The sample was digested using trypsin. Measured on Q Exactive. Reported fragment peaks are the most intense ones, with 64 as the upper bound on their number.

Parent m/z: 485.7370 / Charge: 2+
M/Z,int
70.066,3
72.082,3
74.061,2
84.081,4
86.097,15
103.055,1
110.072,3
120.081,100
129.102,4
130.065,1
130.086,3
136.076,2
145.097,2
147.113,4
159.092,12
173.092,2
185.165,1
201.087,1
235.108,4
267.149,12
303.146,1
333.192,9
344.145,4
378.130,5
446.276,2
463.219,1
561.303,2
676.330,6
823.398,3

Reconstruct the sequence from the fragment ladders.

Precursor m/z 485.7370 at 2+ works out to 969.459 Da neutral mass.

y fragments, read from the C-terminus, starting with one water and one proton (19.018):
y1 147.113: +128.095 = K
y2 333.192: +186.079 = W
y3 446.276: +113.084 = L/I
y4 561.303: +115.027 = D
y5 676.330: +115.027 = D
y6 823.398: +147.068 = F
Spacing between the final y ion and MH+: 147.07 = F

Spectrum assigned to FFDDLWK (calc. 969.460 Da). The mass differences alone cannot distinguish L from I.

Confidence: 99%
Interpreted peaks: imm K-17 = 84.08, imm L/I = 86.10, imm F = 120.08, y1-18 = 129.10, y1-17 = 130.09, y1 = 147.11, imm W = 159.09, a2 = 267.15, y2 = 333.19, internal-DDL = 344.15, internal-FDD = 378.13, y3 = 446.28, y4 = 561.30, y5 = 676.33, y6 = 823.40